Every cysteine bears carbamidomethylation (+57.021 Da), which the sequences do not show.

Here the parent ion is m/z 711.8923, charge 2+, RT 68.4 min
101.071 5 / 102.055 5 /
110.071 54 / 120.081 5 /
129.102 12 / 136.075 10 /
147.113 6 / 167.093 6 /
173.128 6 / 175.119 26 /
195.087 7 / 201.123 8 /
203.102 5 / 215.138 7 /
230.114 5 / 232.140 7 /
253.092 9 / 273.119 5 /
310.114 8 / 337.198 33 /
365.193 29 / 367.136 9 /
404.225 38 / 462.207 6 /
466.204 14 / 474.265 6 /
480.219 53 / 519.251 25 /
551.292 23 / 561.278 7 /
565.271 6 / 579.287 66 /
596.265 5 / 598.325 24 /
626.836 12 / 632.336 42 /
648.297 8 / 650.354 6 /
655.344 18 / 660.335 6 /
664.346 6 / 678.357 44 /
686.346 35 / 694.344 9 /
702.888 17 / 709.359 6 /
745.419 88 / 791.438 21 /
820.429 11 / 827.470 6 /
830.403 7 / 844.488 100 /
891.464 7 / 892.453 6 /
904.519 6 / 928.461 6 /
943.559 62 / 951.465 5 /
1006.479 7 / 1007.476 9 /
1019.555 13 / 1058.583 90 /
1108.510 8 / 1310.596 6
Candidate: LGGHDVVILDTAGR
Confidence: 0.99
Also possible: n/a
Theoretical neutral mass: 1421.7627 Da
Peak labels:
| m/z | ion |
|---|---|
| 175.119 | y1 |
| 232.140 | y2 |
| 404.225 | y4 |
| 519.251 | y5 |
| 632.336 | y6 |
| 745.419 | y7 |
| 844.488 | y8 |
| 943.559 | y9 |
| 1058.583 | y10 |
| 598.325 | y11^2 |
| 626.836 | y12^2 |
| 655.344 | y13^2 |
| 365.193 | b4 |
| 480.219 | b5 |
| 579.287 | b6 |
| 678.357 | b7 |
| 791.438 | b8 |
| 904.519 | b9 |
| 1019.555 | b10 |
| 462.207 | b5-H2O |
| 561.278 | b6-H2O |
| 337.198 | a4 |
| 551.292 | a6 |
| 702.888 | precursor-H2O^2 |
| 167.093 | internal GH-CO |
| 195.087 | internal GH |
| 230.114 | internal TAG |
| 253.092 | internal HD |
| 310.114 | internal GHD |
| 367.136 | internal GGHD |
| 110.071 | imm. H |

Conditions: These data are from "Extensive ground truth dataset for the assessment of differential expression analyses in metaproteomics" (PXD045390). Proteins were proteolysed with trypsin. Which instrument and fragmentation? Orbitrap Exploris 480 and HCD.